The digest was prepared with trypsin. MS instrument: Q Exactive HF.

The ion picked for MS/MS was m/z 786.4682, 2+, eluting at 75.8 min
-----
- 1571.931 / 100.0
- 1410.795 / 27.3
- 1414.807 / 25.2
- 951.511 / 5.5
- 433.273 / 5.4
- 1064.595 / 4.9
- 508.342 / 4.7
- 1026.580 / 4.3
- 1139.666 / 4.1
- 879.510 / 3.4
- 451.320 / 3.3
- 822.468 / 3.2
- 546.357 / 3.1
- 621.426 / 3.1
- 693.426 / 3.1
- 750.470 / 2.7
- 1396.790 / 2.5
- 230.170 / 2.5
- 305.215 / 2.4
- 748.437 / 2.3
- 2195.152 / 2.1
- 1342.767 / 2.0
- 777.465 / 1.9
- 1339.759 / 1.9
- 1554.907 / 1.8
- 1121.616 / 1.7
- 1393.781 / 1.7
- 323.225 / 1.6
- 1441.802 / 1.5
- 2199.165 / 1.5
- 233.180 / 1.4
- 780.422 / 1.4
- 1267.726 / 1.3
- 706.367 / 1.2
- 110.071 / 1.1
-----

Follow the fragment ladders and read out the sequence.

Neutral precursor mass: 1570.922 Da, from m/z 786.4682 at charge 2+.

The y series is read from the C-terminus and starts from water plus a proton (19.018):
y1 451.320: +432.302 = K(+304.21)
y2 508.342: +57.022 = G
y3 621.426: +113.084 = L/I
y4 750.470: +129.044 = E
y5 879.510: +129.040 = E
y6 1026.580: +147.070 = F
y7 1139.666: +113.086 = L/I
Delta mass, final y ion to intact peptide (MH+): 432.26 = Q with the terminal +304.21

b series, read from the N-terminus, starting from a proton (1.007):
b1 433.273: +432.266 = Q with the terminal +304.21
b2 546.357: +113.084 = L/I
b3 693.426: +147.069 = F
b4 822.468: +129.042 = E
b5 951.511: +129.043 = E
b6 1064.595: +113.084 = L/I
b7 1121.616: +57.021 = G
Between the last b ion and the whole peptide (MH+ - H2O): 432.30 = K(+304.21)

The spectrum is assigned to [TMTpro]-QLFEELGK[TMTpro], calculated mass 1570.922 Da. The masses do not tell L from I, so that choice is not read from the ladders.

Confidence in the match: very strong
Annotated peaks: 451.320 y1 | 508.342 y2 | 621.426 y3 | 750.470 y4 | 879.510 y5 | 1026.580 y6 | 1139.666 y7 | 433.273 b1 | 546.357 b2 | 693.426 b3 | 822.468 b4 | 951.511 b5 | 1064.595 b6 | 1121.616 b7 | 777.465 parent-H2O 2+ | 1571.931 parent | 305.215 cleaved tag